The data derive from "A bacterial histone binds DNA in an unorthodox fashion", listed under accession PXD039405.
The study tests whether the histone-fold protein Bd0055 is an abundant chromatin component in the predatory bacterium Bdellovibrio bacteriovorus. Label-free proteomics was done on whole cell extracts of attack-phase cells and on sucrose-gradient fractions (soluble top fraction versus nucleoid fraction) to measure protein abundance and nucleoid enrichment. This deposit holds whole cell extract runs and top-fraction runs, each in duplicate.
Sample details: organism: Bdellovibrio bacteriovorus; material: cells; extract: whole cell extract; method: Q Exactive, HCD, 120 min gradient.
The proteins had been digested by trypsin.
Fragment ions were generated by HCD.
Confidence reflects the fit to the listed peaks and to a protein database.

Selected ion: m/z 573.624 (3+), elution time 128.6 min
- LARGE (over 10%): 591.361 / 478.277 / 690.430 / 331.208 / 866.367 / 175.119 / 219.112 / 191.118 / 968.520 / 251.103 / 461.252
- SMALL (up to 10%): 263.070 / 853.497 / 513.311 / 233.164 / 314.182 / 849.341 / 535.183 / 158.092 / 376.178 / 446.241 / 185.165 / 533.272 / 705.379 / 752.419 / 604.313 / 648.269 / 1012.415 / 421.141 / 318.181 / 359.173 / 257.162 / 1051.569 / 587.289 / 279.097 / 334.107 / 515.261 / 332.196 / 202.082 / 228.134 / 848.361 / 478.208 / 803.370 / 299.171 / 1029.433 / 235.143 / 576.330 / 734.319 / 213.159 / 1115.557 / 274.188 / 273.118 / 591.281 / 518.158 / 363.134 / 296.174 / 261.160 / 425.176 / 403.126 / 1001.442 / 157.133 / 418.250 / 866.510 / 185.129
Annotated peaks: y1 +R = 175.119, y2 +V = 274.188, y3 +G = 331.208, y4 +F = 478.277, y5 +I = 591.361, y6 +V = 690.430, y7 +Y = 853.497, y8 +D = 968.520, y9 +M(+15.99) = 1115.557, b2 +FA = 219.112, b3 +L = 332.196, b4 +N = 446.241, b5 +S = 533.272, b6 +A = 604.313, b8 +M(+15.99)D = 866.367, b9 +Y = 1029.433, y1-NH3 = 158.092, y2-NH3 = 257.162, y4-NH3 = 461.252, b3-H2O = 314.182, b5-H2O = 515.261, b7-NH3 = 734.319, b8-H2O = 848.361, b8-NH3 = 849.341, b9-NH3 = 1012.415, a2 = 191.118, a9 = 1001.442, AL-CO internal = 157.133, AL internal = 185.129, VI-CO internal = 185.165, NS internal = 202.082, VI internal = 213.159, LN internal = 228.134, IF-CO internal = 233.164, DY-CO internal = 251.103, IF internal = 261.160, M(+15.99)D internal = 263.070, NSA internal = 273.118, DY internal = 279.097, ALN internal = 299.171, IFG internal = 318.181, AM(+15.99)D internal = 334.107, SAM(+15.99)D internal = 421.141
Peptide candidates:
  FALNSAM(+15.99)DYVIFGVR, secure
Modifications: oxidation on M7 | Molecular formula: C79H119N19O22S | Theoretical neutral mass: 1717.8498 Da | Bonds covered: 13 of 14 | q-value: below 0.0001 | Measured neutral mass: 1717.850 Da